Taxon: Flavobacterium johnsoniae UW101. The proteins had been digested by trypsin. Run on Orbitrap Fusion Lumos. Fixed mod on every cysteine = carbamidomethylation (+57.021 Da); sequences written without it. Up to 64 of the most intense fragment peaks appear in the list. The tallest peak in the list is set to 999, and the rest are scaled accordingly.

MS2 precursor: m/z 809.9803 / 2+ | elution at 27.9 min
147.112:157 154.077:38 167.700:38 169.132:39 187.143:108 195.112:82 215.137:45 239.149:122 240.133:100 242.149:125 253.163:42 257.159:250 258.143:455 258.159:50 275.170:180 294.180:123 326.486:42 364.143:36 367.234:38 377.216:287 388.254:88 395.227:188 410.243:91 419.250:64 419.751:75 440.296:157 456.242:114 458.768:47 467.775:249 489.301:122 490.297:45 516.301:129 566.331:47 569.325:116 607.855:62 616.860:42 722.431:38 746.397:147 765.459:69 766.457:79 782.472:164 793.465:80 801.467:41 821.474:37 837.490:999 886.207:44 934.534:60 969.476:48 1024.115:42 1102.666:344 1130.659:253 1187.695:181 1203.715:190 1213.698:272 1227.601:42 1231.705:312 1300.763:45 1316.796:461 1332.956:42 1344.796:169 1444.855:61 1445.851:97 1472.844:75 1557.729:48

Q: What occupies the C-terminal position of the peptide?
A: K, that is, lysine.

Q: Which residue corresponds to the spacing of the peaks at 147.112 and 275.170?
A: The spacing of 128.058 matches glutamine (Q), whose residue mass is 128.059.

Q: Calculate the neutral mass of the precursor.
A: Computed: 1617.946 Da. Method: (m/z − 1.00728) × 2.

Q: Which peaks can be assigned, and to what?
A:
837.490 b8
1316.796 a13
258.143 y2-NH3
1102.666 a11
1231.705 b12
1213.698 b12-H2O
1130.659 b11
257.159 y2-H2O
467.775 b9 2+
1203.715 a12
395.227 PPVT internal
275.170 y2
1344.796 b13
782.472 y7
440.296 b4
147.112 y1
516.301 b10 2+
242.149 IQ internal
294.180 PPV internal
489.301 y4
187.143 TI-CO internal
1445.851 a14 isotope
410.243 b8-H2O 2+
388.254 y3
195.112 PP internal
766.457 b7
1472.844 b14
419.250 b8 2+
1444.855 a14
934.534 b9
458.768 b9-H2O 2+
215.137 TI internal
801.467 precursor-NH3 2+

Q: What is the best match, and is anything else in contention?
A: GILRPQTAPPVTIQK
Est. probability: 0.99
Other possibilities: n/a